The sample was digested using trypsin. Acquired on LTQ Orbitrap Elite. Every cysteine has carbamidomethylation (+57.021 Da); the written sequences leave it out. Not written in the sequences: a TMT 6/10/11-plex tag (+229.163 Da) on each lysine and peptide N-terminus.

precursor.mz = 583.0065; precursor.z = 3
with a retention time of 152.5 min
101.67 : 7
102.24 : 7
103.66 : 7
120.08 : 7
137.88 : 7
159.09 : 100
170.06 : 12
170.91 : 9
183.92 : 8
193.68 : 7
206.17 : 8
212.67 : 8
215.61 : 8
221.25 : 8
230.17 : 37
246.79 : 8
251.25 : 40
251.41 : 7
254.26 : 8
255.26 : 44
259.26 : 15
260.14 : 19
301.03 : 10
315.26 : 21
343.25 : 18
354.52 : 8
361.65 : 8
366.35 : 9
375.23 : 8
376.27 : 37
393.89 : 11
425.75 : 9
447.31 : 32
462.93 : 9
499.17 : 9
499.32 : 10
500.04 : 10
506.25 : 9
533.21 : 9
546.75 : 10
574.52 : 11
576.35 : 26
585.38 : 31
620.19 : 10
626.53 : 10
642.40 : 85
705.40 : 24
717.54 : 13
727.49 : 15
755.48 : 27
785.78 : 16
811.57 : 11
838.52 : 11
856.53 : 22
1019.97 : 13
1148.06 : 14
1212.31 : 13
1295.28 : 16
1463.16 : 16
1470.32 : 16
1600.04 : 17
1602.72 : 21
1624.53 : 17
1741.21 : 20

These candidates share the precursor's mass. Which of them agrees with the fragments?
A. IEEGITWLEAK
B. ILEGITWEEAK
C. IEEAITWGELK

Candidate B, ILEGITWEEAK.

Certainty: 0.99
What each peak is: 376.27 y1+, 447.31 y2+, 576.35 y3+, 705.40 y4+, 343.25 b1+, 585.38 b3+, 642.40 b4+, 755.48 b5+, 856.53 b6+, 838.52 b6-H2O+, 315.26 a1+, 727.49 a5+, 159.09 immonium W, 230.17 intact tag